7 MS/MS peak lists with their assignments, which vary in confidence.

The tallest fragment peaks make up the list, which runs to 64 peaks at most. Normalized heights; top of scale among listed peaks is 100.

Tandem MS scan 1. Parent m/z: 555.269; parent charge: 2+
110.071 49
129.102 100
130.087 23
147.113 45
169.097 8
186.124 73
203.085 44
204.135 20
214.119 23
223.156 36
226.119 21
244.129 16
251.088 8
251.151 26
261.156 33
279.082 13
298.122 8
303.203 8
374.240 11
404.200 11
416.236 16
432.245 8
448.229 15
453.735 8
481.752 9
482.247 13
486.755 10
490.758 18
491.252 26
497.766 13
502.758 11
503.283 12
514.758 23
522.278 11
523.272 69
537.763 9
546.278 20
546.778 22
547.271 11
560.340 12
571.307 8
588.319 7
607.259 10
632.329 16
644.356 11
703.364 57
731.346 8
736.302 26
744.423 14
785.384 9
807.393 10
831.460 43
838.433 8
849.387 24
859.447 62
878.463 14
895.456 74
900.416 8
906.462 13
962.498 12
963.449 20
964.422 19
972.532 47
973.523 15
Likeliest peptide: M(+15.99)MKAEELNK 0.98
Calculated mass: 1108.5257 Da | Intensity explained: 38% | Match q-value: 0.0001 | Organism: Methanococcus maripaludis
Peak labels: y1-H2O = 129.102, precursor-CH4SO 2+ = 523.272, y6 = 703.364, y1 = 147.113, y7 = 831.460, y2 = 261.156, b6 = 736.302, b7 = 849.387, y1-NH3 = 130.087, y5 = 632.329, y2-NH3 = 244.129, y7 2+ = 416.236, b2 = 279.082, y4 = 503.283, y8 = 962.498, y3 = 374.240, b5 = 607.259, y8 2+ = 481.752, b7-CH4SO = 785.384, a2 = 251.088
Apparently also in the isolation window: NVGYDKGVEK, charge 2, m/z 554.79; its peaks: b2 = 214.119, y4 = 432.245, y5 = 560.340, y7 = 838.433, y8 = 895.456

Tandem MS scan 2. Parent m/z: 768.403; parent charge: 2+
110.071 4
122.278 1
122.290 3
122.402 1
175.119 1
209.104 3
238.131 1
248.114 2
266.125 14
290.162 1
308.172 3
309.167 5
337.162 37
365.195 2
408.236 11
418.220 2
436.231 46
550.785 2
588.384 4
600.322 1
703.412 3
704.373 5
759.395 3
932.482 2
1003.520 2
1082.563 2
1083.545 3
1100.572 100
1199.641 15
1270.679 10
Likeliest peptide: AGHAVPANDDTAKLR 0.99
Calculated mass: 1534.7852 Da | Intensity explained: 98% | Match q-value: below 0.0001 | Organism: Methanococcus maripaludis
Peak labels: y10 = 1100.572, b5 = 436.231, b4 = 337.162, y11 = 1199.641, b3 = 266.125, a5 = 408.236, y12 = 1270.679, y13 2+ = 704.373, a4 = 309.167, y5 = 588.384, Imm-H = 110.071, y6 = 703.412, y10-NH3 = 1083.545, internal HA = 209.104, precursor-H2O 2+ = 759.395, internal HAV = 308.172, y9 = 1003.520, y10 2+ = 550.785, b3-H2O = 248.114, b5-H2O = 418.220, internal GHAV = 365.195, y8 = 932.482, y10-H2O = 1082.563, y11 2+ = 600.322, y1 = 175.119, a3 = 238.131

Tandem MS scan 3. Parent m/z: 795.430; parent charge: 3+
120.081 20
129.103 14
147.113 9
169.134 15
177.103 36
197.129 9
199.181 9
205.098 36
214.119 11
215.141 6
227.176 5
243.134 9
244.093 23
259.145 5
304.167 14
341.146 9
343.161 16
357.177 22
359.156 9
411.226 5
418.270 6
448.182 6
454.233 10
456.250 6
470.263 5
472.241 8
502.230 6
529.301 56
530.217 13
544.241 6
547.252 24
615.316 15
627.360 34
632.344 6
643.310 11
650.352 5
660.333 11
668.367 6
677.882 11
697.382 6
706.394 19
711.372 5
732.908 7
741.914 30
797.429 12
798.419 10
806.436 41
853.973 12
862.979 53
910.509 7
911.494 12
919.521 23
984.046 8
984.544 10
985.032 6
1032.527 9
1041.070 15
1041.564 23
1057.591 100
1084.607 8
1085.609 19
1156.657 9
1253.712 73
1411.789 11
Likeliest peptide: GFVNEIIEAGTPVPGEKEVASLK 0.99
Calculated mass: 2383.2635 Da | Intensity explained: 83% | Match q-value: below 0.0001 | Organism: Methanococcus maripaludis
Peak labels: y10 = 1057.591, y12 = 1253.712, y10 2+ = 529.301, y17 2+ = 862.979, y16 2+ = 806.436, b2 = 205.098, a2 = 177.103, y12 2+ = 627.360, y15 2+ = 741.914, b5 = 547.252, internal NE = 244.093, y18 2+ = 919.521, y20 2+ M+1 = 1041.564, internal NEI = 357.177, Imm-F = 120.081, y14 2+ = 706.394, internal VNE = 343.161, y20 2+ = 1041.070, internal PV-CO = 169.134, y1-H2O = 129.103, b3 = 304.167, y17-H2O 2+ = 853.973, y16-H2O 2+ = 797.429, b6 = 660.333, b6-NH3 = 643.310, y14 = 1411.789, y13 2+ = 677.882, internal VN = 214.119, y19 2+ M+1 = 984.544, internal II-CO = 199.181, y11 = 1156.657, internal EI = 243.134, y1 = 147.113, internal EAGT = 359.156, internal PV = 197.129, y19 2+ = 984.046, y15-H2O 2+ = 732.908, y18-H2O 2+ = 910.509, a6 = 632.344, y4 = 418.270, internal EI-CO = 215.141, internal NEII = 470.263, internal II = 227.176

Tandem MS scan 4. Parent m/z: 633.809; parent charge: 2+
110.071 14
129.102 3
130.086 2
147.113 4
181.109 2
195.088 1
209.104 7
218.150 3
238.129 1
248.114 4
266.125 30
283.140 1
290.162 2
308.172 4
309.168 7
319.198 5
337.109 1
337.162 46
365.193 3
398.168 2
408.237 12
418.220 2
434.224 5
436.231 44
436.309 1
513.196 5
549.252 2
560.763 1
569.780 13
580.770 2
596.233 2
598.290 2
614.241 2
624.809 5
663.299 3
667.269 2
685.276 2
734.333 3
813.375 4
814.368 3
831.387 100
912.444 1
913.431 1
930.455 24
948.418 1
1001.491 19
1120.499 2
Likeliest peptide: AGHAVPANDDTAK 0.99
Calculated mass: 1265.6000 Da | Intensity explained: 96% | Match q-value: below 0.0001 | Organism: Methanococcus maripaludis
Peak labels: y8 = 831.387, b4 = 337.162, b5 = 436.231, b3 = 266.125, y9 = 930.455, y10 = 1001.491, Imm-H = 110.071, y11 2+ = 569.780, a5 = 408.237, a4 = 309.168, internal HA = 209.104, precursor-H2O 2+ = 624.809, y3 = 319.198, internal PANDD = 513.196, y4 = 434.224, b3-H2O = 248.114, y1 = 147.113, internal HAV = 308.172, y8-H2O = 813.375, y1-H2O = 129.102, y6 = 663.299, y7 = 734.333, y2 = 218.150, internal GHAV = 365.193, y5 = 549.252, b5-H2O = 418.220, y12 2+ = 598.290, internal PANDDT = 614.241, internal PAND = 398.168, y1-NH3 = 130.086, b12 = 1120.499, internal HA-CO = 181.109, a3 = 238.129, internal GH = 195.088, internal PAN = 283.140, b10 = 948.418, y9-H2O = 912.444, y9-NH3 = 913.431

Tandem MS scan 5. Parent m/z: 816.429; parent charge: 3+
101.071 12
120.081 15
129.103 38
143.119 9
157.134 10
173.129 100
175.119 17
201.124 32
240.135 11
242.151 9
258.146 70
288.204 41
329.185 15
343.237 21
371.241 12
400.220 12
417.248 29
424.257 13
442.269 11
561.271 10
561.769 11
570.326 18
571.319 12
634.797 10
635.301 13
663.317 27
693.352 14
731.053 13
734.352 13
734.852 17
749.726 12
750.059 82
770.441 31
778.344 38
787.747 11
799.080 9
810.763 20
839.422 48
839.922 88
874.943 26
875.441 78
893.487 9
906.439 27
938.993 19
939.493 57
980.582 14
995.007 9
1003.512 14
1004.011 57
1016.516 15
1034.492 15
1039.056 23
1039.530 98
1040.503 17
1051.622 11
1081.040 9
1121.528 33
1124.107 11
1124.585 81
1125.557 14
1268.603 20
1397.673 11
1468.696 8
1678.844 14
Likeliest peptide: SIGLAEKAPIAQFSQKDMDELR 0.50; SIGLAEKAPIAQFSQKDMDEIR 0.50
Mass alone cannot separate the I and L versions.
Peak labels, assuming the first: a2 = 173.129, y14 2+ M+1 = 839.922, b3 = 258.146, y14 2+ = 839.422, y2 = 288.204, y6 = 778.344, y9 = 1121.528, b2 = 201.124, b8 = 770.441, y3 = 417.248, y5 = 663.317, y7 = 906.439, y15 2+ = 874.943, y10 = 1268.603, y16 2+ = 938.993, y12 2+ M+1 = 734.852, y1 = 175.119, y8 = 1034.492, Imm-F = 120.081, internal AEK = 329.185, b10 = 980.582, y17 2+ = 1003.512, y12 2+ = 734.352, y10 2+ M+1 = 635.301, b5-H2O = 424.257, y3-NH3 = 400.220, Imm-Q = 101.071, y20 3+ = 749.726, y9 2+ M+1 = 561.769, b5 = 442.269, b3-H2O = 240.135, b11 = 1051.622, y10 2+ = 634.797, y9 2+ = 561.271, internal GLA = 242.151

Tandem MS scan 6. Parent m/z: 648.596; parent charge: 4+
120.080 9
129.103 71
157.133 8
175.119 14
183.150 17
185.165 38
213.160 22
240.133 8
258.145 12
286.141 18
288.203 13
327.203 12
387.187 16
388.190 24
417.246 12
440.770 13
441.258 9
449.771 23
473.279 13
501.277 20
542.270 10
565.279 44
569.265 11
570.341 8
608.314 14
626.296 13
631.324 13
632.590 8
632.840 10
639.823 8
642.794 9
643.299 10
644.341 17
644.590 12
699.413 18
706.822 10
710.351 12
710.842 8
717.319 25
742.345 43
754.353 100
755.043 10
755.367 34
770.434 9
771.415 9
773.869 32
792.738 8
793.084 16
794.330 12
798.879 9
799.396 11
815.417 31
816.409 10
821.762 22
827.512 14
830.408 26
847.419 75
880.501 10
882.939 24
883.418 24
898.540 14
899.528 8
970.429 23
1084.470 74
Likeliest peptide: KSIGLAEKAPIAQFSQKDM(+15.99)DELR 0.50; KSIGLAEKAPIAQFSQKDM(+15.99)DEIR 0.50
Mass alone cannot separate the I and L versions.
Peak labels, assuming the first: y14 2+ = 847.419, y14 3+ = 565.279, y12 2+ = 742.345, y14-CH4SO 2+ = 815.417, y15 2+ = 882.939, b9 2+ = 449.771, y22 3+ = 821.762, b7 = 699.413, precursor-NH3 4+ = 644.341, b9 = 898.540, y1 = 175.119, b8 = 827.512, y2 = 288.203, b9-H2O 2+ = 440.770, y6 = 794.330, y12-CH4SO 2+ = 710.351, y3 = 417.246, internal SIG = 258.145, precursor-NH3 4+ M+1 = 644.590, y9 2+ = 569.265, y11 2+ = 706.822, y10 2+ M+1 = 643.299, y20 3+ = 755.043, precursor-CH4SO 4+ M+1 = 632.840, Imm-F = 120.080, y13 2+ = 798.879, y10 2+ = 642.794, b9-NH3 2+ = 441.258, precursor-CH4SO 4+ = 632.590, internal SIG-H2O = 240.133, y21 3+ = 792.738, b17 2+ = 899.528
Apparently also in the isolation window: IVNSEPDGYFR, charge 2, m/z 648.82; its peaks: b2 = 213.160, b3 = 327.203, y4 = 542.270, y6 = 754.353, y8 = 970.429, y9 = 1084.470

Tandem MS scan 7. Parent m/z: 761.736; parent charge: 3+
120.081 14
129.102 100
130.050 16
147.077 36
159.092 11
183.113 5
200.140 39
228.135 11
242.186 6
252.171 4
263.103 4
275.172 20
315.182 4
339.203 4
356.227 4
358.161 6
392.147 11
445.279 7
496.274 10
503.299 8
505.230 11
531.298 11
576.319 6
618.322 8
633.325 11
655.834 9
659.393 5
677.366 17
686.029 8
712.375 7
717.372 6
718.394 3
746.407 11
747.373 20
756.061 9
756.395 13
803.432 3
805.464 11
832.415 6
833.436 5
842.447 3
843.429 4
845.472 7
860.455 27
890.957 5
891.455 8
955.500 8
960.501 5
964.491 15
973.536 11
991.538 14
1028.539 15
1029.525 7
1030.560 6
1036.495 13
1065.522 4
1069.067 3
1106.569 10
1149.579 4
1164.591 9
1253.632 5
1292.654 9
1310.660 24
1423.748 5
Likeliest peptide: NLKFDELIGFDWKTMGLKQ 0.99
Calculated mass: 2282.1769 Da | Intensity explained: 69% | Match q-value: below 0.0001 | Organism: Methanococcus maripaludis
Peak labels: a2 = 200.140, y1 = 147.077, b7 = 860.455, y11 = 1310.660, y2 = 275.172, b6 = 747.373, y6 = 677.366, y1-NH3 = 130.050, y16 2+ = 964.491, y17 2+ = 1028.539, Imm-F = 120.081, y8 = 991.538, precursor-NH3 3+ M+1 = 756.395, internal FDE = 392.147, internal FDEL = 505.230, y7 = 805.464, Imm-W = 159.092, b8 = 973.536, b2 = 228.135, y9 = 1106.569, y8 2+ = 496.274, y11 2+ = 655.834, b11 = 1292.654, precursor-NH3 3+ = 756.061, y17 3+ = 686.029, y15 2+ M+1 = 891.455, b5 = 618.322, b4 = 503.299, y4 = 445.279, y12 2+ = 712.375, b9 = 1030.560, internal LK = 242.186, y5 = 576.319, internal DEL = 358.161, y12 = 1423.748, y15 2+ = 890.957, y10 = 1253.632, y14 2+ = 833.436, internal FD = 263.103, b3-NH3 = 339.203, b7-NH3 = 843.429, b3 = 356.227, internal WK = 315.182, b7-H2O = 842.447, b18 2+ = 1069.067

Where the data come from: Species in the dataset: Nitratidesulfovibrio vulgaris str. Hildenborough and Methanococcus maripaludis S2. Digestion was done with trypsin. Mass spectrometer: Orbitrap Exploris 480. Fragmentation method: HCD.